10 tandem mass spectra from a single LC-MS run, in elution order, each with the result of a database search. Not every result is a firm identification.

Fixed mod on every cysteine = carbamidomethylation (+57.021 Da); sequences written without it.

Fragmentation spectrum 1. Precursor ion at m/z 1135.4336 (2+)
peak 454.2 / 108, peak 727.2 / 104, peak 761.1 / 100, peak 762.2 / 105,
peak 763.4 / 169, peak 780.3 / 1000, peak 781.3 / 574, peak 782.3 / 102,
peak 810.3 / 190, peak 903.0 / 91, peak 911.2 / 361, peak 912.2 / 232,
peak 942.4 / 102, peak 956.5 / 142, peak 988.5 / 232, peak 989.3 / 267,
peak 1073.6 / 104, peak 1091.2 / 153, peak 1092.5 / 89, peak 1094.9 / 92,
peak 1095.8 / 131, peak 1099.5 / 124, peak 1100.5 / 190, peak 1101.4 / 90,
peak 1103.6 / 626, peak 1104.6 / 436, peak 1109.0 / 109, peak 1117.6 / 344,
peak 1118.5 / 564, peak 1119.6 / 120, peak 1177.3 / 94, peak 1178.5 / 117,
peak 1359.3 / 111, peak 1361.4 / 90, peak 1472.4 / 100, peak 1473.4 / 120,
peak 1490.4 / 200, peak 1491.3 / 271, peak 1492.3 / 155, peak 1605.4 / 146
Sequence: MYGGGAGAGM(+15.99)NM(+15.99)GGDMPGGDYSGK
Assignment confidence: 75%
Alternative assignments: MYGGGAGAGMNM(+15.99)GGDM(+15.99)PGGDYSGK, 10%; none of these, 15%
Ion assignments for the first candidate:
454.2: y(4)
762.2: y(8)-18
780.3: y(8)
781.3: y(8) iso1
903.0: y(19)^2+
911.2: y(9)
912.2: y(9) iso1
988.5: y(22)^2+
1359.3: b(15)
1472.4: b(16)-18
1473.4: b(16)-17
1490.4: b(16)
1605.4: y(16)

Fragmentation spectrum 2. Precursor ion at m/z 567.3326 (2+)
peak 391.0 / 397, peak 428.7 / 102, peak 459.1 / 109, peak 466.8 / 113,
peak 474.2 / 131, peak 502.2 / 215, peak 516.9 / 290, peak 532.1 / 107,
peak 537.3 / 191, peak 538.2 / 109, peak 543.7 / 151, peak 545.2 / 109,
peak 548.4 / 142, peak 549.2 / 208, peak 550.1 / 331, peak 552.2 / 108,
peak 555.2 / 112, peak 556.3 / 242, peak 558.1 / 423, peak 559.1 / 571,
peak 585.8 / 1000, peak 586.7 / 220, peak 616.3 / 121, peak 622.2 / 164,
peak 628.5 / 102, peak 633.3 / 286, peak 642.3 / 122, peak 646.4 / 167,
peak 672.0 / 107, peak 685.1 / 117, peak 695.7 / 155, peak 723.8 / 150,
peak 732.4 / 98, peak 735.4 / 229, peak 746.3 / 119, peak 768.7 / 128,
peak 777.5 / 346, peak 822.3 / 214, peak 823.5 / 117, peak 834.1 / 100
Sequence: TPLSIYLAQK
Assignment confidence: 75%
Alternative assignments: none of these, 25%
Ion assignments:
459.1: y(4)
516.9: y(9)^2+
558.1: precursor-18^2+
559.1: precursor-17^2+
622.2: y(5)
735.4: y(6)
822.3: y(7)
823.5: y(7) iso1

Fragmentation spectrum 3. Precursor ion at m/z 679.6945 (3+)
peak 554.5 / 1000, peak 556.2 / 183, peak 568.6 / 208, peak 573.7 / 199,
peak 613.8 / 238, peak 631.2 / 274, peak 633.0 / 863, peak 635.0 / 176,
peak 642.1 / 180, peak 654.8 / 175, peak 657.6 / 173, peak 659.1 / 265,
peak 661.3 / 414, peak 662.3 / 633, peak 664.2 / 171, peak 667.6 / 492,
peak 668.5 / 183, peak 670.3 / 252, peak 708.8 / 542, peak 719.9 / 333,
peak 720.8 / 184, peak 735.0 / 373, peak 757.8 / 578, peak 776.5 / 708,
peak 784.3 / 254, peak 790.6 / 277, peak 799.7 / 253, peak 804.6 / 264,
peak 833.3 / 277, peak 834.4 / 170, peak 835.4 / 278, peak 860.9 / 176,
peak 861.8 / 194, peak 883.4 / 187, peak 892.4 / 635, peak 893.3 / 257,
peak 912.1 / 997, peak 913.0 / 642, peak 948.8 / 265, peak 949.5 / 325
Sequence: none found

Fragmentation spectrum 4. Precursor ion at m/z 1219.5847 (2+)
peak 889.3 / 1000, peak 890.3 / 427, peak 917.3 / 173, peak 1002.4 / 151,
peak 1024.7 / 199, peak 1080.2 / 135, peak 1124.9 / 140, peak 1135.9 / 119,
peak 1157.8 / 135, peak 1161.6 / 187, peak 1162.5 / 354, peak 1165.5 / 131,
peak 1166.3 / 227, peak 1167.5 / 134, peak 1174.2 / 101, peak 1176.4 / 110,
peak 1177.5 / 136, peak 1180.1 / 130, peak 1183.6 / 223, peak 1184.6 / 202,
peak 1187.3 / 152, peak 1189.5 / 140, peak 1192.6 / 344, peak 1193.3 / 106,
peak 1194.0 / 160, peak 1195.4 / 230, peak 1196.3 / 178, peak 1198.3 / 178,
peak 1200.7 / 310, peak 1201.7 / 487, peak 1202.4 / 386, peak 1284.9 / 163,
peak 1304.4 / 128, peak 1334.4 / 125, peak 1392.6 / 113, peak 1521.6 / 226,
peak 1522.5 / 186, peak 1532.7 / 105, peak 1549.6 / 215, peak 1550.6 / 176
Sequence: DKFPEANDFGSEVIPGATSIGMR
Assignment confidence: 60%
Alternative assignments: none of these, 40%
Ion assignments:
889.3: y(9)
890.3: y(9) iso1
917.3: b(8)
1002.4: y(10)
1162.5: y(22)^2+
1521.6: y(15)
1522.5: y(15) iso1
1549.6: b(14)
1550.6: b(14) iso1

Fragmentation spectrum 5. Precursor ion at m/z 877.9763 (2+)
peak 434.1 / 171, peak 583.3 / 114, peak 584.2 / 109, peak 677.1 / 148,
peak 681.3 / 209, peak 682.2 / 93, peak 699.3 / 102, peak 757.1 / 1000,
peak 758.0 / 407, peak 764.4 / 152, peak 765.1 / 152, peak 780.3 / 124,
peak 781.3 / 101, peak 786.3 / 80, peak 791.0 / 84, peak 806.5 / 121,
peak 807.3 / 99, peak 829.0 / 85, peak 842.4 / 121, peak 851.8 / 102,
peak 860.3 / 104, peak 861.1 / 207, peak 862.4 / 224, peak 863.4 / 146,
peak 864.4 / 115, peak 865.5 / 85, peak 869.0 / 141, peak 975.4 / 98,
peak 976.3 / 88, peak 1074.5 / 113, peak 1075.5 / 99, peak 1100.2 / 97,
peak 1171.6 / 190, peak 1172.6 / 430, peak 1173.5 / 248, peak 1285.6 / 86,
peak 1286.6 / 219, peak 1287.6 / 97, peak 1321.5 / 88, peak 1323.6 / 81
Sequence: (+42.01)-TVPQNVVLGQSGVTWK
Assignment confidence: 99%
Ion assignments:
434.1: y(3)
681.3: b(6)
682.2: b(6) iso1
757.1: y(14)^2+
780.3: b(7)
806.5: y(15)^2+
862.4: y(8)
863.4: y(8) iso1
869.0: precursor-18^2+
975.4: y(9)
1074.5: y(10)
1287.6: y(12)
1321.5: b(13)

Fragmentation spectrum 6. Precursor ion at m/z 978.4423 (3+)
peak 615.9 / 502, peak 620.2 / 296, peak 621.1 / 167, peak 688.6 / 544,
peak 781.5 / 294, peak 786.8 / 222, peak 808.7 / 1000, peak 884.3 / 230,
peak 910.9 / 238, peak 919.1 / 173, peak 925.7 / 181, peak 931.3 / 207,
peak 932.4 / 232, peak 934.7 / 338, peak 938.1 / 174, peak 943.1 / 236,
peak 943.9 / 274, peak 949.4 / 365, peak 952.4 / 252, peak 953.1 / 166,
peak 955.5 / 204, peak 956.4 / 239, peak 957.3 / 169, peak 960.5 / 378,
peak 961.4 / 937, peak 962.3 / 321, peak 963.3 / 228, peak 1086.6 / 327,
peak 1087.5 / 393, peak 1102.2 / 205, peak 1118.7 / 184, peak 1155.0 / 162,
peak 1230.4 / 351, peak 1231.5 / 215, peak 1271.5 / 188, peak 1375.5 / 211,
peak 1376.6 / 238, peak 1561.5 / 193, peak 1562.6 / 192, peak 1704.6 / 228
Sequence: LGLSIEEEEAAEDADMPALEEAGAEESK
Assignment confidence: 60%
Alternative assignments: none of these, 40%
Ion assignments:
615.9: y(12)^2+
620.2: y(6)
786.8: b(15)^2+
931.3: y(9)-18
932.4: y(18)^2+ or y(9)-17
949.4: y(9)
1087.5: y(21)-18^2+
1230.4: y(12)
1231.5: y(12) iso1
1271.5: b(12)

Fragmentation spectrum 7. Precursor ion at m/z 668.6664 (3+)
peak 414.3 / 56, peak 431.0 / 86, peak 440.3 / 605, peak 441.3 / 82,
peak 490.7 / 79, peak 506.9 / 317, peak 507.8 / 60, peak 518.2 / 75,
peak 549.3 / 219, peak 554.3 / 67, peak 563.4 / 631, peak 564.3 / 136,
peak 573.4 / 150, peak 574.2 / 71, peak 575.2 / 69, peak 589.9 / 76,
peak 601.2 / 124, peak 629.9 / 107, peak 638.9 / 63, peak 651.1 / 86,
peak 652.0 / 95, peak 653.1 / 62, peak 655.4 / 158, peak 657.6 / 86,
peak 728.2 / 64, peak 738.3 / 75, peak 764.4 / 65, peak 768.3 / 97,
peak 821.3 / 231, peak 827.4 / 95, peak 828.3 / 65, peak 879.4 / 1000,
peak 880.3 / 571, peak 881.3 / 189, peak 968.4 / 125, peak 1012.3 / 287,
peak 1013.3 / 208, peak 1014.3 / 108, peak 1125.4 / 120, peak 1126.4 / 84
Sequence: NGEWQIVQGLPIDEYSR
Assignment confidence: 90%
Ion assignments:
440.3: y(7)^2+
506.9: b(9)^2+
563.4: b(10)^2+
629.9: y(11)-18^2+
638.9: y(11)^2+
728.2: b(6)
764.4: y(6)-18
827.4: b(7)
828.3: b(7) iso1
879.4: y(7)
880.3: y(7) iso1
1012.3: b(9)
1013.3: b(9) iso1
1125.4: b(10)
1126.4: b(10) iso1

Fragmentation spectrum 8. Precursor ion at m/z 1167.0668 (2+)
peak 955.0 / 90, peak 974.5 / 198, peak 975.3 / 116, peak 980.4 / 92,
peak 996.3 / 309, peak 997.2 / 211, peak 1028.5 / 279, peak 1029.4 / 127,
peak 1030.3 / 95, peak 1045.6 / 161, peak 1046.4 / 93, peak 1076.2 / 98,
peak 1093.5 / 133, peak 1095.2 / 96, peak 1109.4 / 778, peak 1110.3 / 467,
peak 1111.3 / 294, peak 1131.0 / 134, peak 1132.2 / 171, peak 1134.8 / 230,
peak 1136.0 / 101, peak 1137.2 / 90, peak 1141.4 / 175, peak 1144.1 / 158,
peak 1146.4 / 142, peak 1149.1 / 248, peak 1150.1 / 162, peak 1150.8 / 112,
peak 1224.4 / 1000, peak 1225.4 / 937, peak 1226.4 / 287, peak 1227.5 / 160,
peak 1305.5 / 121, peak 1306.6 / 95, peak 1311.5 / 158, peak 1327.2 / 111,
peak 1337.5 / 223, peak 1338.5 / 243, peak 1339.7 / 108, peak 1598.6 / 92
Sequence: LAM(+15.99)QEFM(+15.99)ILPVGATSFSEAMK
Assignment confidence: 60%
Alternative assignments: none of these, 40%
Ion assignments:
996.3: b(8)
997.2: b(8) iso1
1109.4: b(9)
1110.3: b(9) iso1
1224.4: y(12)
1225.4: y(12) iso1
1305.5: b(11)
1306.6: b(11) iso1
1337.5: y(13)

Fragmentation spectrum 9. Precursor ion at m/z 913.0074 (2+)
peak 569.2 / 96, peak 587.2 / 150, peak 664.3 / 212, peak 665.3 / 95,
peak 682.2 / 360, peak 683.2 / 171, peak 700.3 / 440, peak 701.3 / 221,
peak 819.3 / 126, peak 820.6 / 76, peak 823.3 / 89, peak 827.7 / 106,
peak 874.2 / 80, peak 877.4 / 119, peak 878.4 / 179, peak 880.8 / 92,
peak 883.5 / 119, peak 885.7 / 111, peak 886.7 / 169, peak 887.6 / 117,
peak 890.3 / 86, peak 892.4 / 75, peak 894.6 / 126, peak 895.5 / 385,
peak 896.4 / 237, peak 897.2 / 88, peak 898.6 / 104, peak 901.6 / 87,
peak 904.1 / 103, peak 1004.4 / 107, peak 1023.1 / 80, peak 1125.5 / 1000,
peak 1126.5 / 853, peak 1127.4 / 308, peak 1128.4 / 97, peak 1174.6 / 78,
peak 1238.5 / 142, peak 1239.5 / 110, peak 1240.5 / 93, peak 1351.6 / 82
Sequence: ATTEALLPLLQLSDSPR
Assignment confidence: 90%
Ion assignments:
569.2: b(6)-18
587.2: b(6)
682.2: b(7)-18
683.2: b(7)-18 iso1
700.3: b(7)
701.3: b(7) iso1
877.4: y(16)^2+
892.4: b(9)-18
904.1: precursor-18^2+
1125.5: y(10)
1126.5: y(10) iso1
1238.5: y(11)
1239.5: y(11) iso1
1351.6: y(12) or b(13)

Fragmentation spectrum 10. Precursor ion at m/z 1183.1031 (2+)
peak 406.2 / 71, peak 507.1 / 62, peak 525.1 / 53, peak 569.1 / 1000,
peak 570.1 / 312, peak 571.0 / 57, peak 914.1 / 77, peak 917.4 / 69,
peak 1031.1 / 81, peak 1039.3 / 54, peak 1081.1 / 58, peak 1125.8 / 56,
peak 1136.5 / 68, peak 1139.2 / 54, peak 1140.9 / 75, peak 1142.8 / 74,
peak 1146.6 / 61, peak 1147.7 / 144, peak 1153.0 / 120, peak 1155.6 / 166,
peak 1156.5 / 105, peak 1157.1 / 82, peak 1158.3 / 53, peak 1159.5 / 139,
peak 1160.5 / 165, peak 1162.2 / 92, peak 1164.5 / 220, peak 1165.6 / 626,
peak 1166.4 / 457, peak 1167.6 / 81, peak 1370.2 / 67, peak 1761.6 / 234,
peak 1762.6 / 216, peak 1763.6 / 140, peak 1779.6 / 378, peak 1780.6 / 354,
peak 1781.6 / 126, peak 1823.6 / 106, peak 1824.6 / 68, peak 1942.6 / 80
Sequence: QPQSTPLTVEEQIMTIYTGTK
Assignment confidence: 90%
Ion assignments:
406.2: y(4)
525.1: b(5)-17
569.1: y(5)
570.1: y(5) iso1
914.1: y(8)
1155.6: y(10)
1156.5: y(10) iso1
1779.6: b(16)-17
1780.6: b(16)-17 iso1
1823.6: y(16)
1824.6: y(16) iso1
1942.6: b(17)-17

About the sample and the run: Proteolysis was carried out with trypsin. Precursor fragmentation: CID. Fragment tolerance: 0.5 m/z.